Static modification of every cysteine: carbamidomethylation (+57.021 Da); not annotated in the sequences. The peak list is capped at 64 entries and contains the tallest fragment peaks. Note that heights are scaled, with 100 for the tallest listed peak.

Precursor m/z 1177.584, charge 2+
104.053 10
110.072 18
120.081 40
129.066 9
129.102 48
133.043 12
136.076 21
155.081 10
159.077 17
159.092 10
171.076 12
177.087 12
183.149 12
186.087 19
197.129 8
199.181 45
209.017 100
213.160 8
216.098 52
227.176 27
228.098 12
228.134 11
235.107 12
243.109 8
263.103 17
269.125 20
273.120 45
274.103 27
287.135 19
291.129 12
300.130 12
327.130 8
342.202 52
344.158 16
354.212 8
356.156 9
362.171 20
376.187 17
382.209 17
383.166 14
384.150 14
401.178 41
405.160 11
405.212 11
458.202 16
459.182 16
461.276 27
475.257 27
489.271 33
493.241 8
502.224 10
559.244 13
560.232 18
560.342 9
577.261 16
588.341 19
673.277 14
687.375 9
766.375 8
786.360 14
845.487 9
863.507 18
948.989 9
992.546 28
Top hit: IIDFVKFEPGNLCMITGGANTG
Estimated confidence: very strong
Chemical formula: C104H164N26O32S2 | Matched intensity: 72% | Cleavages seen: 11 of 21 | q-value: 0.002 | Observed mass: 2353.153 Da
Fragment matches: M immonium at 104.053, F immonium at 120.081, int(GA) at 129.066, C(cam) immonium at 133.043, int(PG) at 155.081, y2-H2O at 159.077, y2 at 177.087, int(AN) at 186.087, a2 at 199.181, int(NT) at 216.098, b2 at 227.176, int(NL) at 228.134, int(DF-CO) at 235.107, int(GAN) at 243.109, int(DF) at 263.103, int(PGN) at 269.125, y3-H2O at 273.120, y3-NH3 at 274.103, int(ANT) at 287.135, y3 at 291.129, int(GGAN) at 300.130, b3 at 342.202, y4-H2O at 344.158, y4 at 362.171, int(IDF) at 376.187, int(PGNL) at 382.209, y5-H2O at 401.178, int(LCM) at 405.160, int(KFE) at 405.212, y6-H2O at 458.202, y6-NH3 at 459.182, a4 at 461.276, int(IDFV) at 475.257, b4 at 489.271, y7-H2O at 559.244, y7-NH3 at 560.232, a5 at 560.342, y7 at 577.261, b5 at 588.341, int(PGNLCM) at 673.277, b12(2+) at 687.375, b7-H2O at 845.487, b7 at 863.507, b8 at 992.546

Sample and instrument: The biological source of the sample is Macrostomum lignano. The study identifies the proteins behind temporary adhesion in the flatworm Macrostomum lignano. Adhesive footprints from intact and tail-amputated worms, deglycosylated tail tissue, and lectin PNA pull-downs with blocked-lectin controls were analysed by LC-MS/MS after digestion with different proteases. Digested with trypsin. Instrument: Q Exactive, HCD.